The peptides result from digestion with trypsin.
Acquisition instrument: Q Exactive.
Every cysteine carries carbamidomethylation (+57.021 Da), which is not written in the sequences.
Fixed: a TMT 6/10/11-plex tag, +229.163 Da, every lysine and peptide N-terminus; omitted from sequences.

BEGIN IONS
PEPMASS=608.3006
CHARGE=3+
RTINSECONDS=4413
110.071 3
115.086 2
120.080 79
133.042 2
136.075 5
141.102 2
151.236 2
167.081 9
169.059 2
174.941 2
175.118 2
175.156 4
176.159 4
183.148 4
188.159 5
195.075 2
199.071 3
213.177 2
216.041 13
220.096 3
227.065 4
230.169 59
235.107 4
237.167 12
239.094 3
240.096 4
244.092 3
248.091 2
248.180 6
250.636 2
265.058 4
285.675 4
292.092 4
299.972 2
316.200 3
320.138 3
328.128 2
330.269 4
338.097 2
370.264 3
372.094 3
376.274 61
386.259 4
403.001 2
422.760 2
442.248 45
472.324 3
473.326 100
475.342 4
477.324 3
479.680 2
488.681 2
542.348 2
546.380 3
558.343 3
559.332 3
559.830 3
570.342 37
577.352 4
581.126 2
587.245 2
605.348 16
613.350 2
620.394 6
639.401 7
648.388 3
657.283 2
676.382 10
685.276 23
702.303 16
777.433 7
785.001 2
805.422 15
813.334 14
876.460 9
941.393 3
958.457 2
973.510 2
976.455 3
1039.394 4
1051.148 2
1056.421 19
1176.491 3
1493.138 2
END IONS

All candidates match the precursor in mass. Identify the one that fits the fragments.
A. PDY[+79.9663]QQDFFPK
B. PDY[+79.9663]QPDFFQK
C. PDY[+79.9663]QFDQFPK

Answer: A
Matched fragment ions of the b and y series: 9 for A, 4 for B and 7 for C.

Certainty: 0.99
Annotated peaks: Imm-F = 120.080; Imm-Y = 136.075; Imm-Y(ph) = 216.041; whole tag = 230.169; y2++ = 237.167; internal-QD = 244.092; internal-Y[+79.9663]Q = 372.094; y1 = 376.274; b2 = 442.248; y2 = 473.326; y3 = 620.394; a3 = 657.283; b3 = 685.276; b4 = 813.334; b5 = 941.393; b6-NH3 = 1039.394; b6 = 1056.421